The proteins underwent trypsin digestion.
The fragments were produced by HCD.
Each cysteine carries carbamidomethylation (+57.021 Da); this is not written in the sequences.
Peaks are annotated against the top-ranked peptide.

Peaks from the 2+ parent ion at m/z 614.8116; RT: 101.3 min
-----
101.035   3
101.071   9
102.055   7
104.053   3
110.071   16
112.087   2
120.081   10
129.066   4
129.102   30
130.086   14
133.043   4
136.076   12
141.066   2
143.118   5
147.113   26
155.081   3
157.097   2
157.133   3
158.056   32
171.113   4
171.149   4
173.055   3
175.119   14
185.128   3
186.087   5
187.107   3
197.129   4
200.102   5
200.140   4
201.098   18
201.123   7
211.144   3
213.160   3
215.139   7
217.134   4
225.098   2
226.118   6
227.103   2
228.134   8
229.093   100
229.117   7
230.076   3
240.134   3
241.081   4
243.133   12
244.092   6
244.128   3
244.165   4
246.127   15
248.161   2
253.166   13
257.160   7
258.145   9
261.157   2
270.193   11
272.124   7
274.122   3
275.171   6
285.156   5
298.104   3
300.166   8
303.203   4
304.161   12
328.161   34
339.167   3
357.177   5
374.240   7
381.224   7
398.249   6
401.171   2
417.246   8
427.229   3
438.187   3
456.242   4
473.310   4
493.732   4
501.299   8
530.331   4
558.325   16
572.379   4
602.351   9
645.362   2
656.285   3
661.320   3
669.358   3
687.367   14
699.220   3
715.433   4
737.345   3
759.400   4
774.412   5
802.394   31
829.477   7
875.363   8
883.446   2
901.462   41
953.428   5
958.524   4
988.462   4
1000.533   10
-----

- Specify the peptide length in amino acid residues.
  Residue count: 13.

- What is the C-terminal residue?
  K (lysine).

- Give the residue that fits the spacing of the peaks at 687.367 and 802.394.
  The interval measures 115.027 and matches aspartate (D), residue mass 115.027.

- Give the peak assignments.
  y1 (147.113) | y3 (303.203) | y5 (501.299) | y6 (558.325) | y7 (687.367) | y8 (802.394) | y9 (901.462) | y10 (1000.533) | b1 (101.035) | b2 (158.056) | b3 (229.093) | b4 (328.161) | b5 (427.229) | y1-18 (129.102) | y1-17 (130.086) | y7-18 (669.358) | y9-18 (883.446) | a3 (201.098) | a4 (300.166) | int. GA-28 (101.071) | int. GA (129.066) | int. AV-28 (143.118) | int. GP (155.081) | int. GV (157.097) | int. AV (171.113) | int. GAV (228.134) | int. TGV-18 (240.134) | int. TGV (258.145) | Imm-E (102.055)

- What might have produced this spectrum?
  [Carbamyl]-GGAVVDEGPTGVK (confident)

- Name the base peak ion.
  The peak at m/z 229.093 is assigned to b3, which represents the first 3 residues (GGA), charge 1+.

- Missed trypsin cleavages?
  None.

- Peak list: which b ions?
  b1, b2, b3, b4 and b5.